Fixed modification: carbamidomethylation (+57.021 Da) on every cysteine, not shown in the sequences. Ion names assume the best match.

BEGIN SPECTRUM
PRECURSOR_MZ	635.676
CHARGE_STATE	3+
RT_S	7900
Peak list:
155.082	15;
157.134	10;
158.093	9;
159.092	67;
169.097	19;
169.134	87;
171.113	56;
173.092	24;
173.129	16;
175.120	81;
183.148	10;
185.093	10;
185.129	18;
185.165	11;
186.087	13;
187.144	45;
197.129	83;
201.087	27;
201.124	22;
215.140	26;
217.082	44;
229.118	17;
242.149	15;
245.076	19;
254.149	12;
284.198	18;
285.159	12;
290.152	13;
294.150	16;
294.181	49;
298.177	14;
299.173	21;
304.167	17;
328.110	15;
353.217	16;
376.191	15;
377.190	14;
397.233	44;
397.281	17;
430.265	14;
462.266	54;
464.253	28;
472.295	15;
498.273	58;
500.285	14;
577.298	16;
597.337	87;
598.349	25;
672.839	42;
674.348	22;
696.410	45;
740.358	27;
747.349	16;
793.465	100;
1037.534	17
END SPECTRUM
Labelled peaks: y1-NH3 = 158.093 | Imm-W = 159.092 | b2 = 171.113 | y1 = 175.120 | b3 = 284.198 | internal PSL = 298.177 | b4 = 397.281 | y4 = 462.266 | y5 = 577.298 | y6 = 740.358 | y9 = 1037.534
Candidate sequences: {"VALLIWGDPSLYDSSLR": 0.99}
Formula: C88H137N21O26
Theoretical neutral mass: 1904.0044 Da
Share of listed intensity explained: 23%
Protein's organism: Ruegeria pomeroyi
Neutral mass: 1904.006 Da

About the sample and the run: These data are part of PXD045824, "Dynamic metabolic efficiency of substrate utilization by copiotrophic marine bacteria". Organisms in this study: Alteromonas macleodii and Ruegeria pomeroyi DSS-3. Experimental condition: strain: DSS-3; material: cells; medium: acetate. Protease for the digest: trypsin. What were the spectra measured on? Orbitrap Fusion.